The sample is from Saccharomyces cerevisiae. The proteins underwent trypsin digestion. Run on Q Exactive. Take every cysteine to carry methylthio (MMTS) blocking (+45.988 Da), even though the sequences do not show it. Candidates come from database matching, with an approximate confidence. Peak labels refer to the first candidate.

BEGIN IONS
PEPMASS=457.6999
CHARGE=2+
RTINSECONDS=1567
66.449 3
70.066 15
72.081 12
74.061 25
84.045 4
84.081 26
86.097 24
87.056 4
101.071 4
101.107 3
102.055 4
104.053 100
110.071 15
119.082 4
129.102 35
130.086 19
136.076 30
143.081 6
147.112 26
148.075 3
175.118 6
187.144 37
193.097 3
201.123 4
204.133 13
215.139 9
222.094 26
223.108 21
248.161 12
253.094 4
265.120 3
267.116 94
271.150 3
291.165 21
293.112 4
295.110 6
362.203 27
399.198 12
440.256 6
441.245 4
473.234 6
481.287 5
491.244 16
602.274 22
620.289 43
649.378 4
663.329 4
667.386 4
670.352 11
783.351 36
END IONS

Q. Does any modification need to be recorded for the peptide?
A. No reportable modification.

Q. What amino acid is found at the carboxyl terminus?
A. Lysine, K.

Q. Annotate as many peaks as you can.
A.
147.112,y1
204.133,y2
291.165,y3
362.203,y4
491.244,y5
620.289,y6
783.351,y7
295.110,b2
129.102,y1-18
130.086,y1-17
473.234,y5-18
602.274,y6-18
267.116,a2
265.120,internal YE-28
293.112,internal YE
84.045,E-18 immonium
84.081,K-17 immonium
101.107,K immonium
102.055,E immonium
104.053,M immonium
136.076,Y immonium

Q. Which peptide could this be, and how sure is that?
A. MYEEASGK
Probability correct: 0.99